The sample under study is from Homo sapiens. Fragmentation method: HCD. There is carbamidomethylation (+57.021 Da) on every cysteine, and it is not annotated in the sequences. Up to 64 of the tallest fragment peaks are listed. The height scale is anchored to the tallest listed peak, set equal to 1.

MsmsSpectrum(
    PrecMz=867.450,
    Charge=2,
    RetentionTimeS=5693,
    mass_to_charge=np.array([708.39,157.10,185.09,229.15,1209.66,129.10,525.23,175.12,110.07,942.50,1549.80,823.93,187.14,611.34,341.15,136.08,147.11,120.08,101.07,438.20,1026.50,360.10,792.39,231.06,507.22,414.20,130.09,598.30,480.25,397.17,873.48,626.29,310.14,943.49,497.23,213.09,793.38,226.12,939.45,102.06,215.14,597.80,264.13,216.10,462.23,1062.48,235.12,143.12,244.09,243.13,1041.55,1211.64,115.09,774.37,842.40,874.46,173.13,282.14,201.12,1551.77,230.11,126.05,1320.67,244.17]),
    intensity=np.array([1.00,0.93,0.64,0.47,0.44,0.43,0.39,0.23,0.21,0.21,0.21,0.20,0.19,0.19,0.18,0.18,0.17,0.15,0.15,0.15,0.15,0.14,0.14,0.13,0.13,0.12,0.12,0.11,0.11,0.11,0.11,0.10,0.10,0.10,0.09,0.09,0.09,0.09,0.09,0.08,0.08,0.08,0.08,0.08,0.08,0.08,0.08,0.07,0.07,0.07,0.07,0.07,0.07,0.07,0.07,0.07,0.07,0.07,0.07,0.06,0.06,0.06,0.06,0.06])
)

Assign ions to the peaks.
229.15 y2, 611.34 y6, 708.39 y7, 942.50 y9, 1209.66 y12, 1549.80 y15, 823.93 y16++, 185.09 b2, 282.14 b3, 397.17 b4, 525.23 b5, 792.39 b8, 1026.50 b10, 264.13 b3-H2O, 507.22 b5-H2O, 774.37 b8-H2O, 793.38 b16-NH3++, 157.10 a2, 497.23 a5, 213.09 int PD, 216.10 int DQ-CO, 226.12 int QP, 235.12 int PH, 244.09 int DQ, 310.14 int PPD, 341.15 int PDQ, 438.20 int PPDQ, 101.07 imm Q, 110.07 imm H

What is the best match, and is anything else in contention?
SPPDQPAVPHPPPSTPI (secure)